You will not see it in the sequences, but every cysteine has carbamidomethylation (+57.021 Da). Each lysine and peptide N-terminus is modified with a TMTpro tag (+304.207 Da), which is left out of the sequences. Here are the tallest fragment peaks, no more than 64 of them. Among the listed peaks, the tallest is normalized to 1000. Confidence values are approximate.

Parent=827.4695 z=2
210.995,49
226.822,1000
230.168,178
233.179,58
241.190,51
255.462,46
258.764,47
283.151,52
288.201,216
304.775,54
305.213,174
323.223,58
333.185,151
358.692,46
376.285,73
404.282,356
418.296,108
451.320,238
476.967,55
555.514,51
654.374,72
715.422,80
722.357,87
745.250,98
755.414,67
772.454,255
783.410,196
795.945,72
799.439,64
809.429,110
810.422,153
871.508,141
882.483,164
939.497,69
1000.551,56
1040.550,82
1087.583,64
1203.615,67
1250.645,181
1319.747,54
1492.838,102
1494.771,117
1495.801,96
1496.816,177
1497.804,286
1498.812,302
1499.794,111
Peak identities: 451.320 (y1) | 715.422 (y3) | 772.454 (y4) | 871.508 (y5) | 1000.551 (y6) | 1087.583 (y7) | 1250.645 (y8) | 404.282 (b1) | 654.374 (b3) | 783.410 (b4) | 882.483 (b5) | 939.497 (b6) | 1040.550 (b7) | 1203.615 (b8) | 755.414 (y4-NH3) | 376.285 (a1) | 305.213 (whole tag)
Leading candidate: VYSEVGTYK
Probability correct: 99%
Alternative assignments: none close
Elemental formula: C64[13C]14H122N12[15N]4O22
Error: -1.6 ppm
Bond coverage: 8 of 8
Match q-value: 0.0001
Source protein: tRNA-2-methylthio-N(6)-dimethylallyladenosine synthase (miaB, Q6MLC6)
Position in protein: 76-84
Residues whose order the peaks leave open: none

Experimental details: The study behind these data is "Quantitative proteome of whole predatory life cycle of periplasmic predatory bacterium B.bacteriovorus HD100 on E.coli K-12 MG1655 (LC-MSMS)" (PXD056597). The sample derives from Bdellovibrio bacteriovorus HD100. The sample: strain: HD100 and K-12 MG1655; material: cell pellet; genotype: wild type; medium: Ca/HEPES buffer. Digestion enzyme: trypsin. Spectrometer: Orbitrap Fusion Lumos.